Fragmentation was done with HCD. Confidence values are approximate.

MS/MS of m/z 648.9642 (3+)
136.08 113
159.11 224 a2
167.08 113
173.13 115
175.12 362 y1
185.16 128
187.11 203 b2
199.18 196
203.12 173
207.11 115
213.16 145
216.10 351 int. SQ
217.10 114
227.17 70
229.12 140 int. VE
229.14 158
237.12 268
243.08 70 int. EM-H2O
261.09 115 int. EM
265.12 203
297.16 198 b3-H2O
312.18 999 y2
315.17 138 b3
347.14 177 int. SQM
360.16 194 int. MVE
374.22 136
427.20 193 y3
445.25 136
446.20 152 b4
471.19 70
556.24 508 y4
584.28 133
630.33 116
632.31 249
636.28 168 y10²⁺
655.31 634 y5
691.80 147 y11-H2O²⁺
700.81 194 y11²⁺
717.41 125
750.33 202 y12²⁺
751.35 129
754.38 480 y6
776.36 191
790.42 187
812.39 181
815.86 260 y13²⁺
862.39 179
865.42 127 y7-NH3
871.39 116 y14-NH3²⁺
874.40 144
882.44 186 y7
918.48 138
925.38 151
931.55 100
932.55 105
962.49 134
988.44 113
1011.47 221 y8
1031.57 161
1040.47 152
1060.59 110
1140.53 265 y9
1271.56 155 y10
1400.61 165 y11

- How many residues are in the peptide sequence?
  16 residues long.

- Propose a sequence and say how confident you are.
  VSQMVEMEEQVVEDHR
Conf.: 0.99

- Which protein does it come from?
  Kinesin-like protein KIF2A (KIF2A, O00139), residues 614 to 629.

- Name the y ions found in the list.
  y1, y2, y3, y4, y5, y6, y7, y8, y9, y10, y11, y12 and y13.

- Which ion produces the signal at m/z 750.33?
  m/z 750.33 = y12²⁺; the last 12 residues (VEMEEQVVEDHR), charge 2+.

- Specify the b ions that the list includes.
  b2, b3 and b4.